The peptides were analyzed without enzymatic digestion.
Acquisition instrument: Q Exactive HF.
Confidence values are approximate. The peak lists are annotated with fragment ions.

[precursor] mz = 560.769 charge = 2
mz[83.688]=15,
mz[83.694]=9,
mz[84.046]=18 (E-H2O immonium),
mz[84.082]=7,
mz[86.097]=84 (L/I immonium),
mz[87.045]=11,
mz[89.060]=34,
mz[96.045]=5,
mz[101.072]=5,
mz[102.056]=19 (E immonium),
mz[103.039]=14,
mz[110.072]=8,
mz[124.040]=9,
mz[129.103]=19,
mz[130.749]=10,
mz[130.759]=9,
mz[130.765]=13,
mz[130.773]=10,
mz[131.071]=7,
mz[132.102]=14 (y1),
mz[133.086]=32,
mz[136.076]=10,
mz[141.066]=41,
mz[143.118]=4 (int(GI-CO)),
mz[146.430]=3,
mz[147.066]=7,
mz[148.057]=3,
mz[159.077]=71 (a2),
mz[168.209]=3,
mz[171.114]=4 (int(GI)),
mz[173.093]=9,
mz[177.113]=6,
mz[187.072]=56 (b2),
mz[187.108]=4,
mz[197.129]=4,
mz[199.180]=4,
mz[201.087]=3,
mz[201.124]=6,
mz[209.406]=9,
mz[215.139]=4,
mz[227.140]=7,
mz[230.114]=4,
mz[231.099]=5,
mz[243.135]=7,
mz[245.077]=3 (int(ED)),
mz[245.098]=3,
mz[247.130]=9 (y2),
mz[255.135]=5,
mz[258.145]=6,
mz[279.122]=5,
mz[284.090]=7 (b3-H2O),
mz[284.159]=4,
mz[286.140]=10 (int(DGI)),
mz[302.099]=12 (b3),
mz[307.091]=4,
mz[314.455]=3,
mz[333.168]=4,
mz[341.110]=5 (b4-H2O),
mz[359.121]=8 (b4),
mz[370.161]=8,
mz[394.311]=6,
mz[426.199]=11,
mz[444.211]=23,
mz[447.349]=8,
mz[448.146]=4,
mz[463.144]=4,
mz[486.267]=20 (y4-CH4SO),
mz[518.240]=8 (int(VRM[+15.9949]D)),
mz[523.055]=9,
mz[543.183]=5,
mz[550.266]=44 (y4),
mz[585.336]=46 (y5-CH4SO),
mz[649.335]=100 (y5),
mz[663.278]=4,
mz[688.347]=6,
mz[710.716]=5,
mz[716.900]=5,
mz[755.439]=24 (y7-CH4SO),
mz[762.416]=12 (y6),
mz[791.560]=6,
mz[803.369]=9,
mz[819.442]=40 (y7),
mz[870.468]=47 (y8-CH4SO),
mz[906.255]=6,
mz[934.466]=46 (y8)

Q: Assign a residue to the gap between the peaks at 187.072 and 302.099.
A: gap=115.027; residue=aspartate (D); residue mass=115.027

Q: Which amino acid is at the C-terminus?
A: Leucine or isoleucine (L/I).

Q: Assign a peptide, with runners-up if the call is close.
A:
  GEDGIVRM[+15.9949]DL: 99%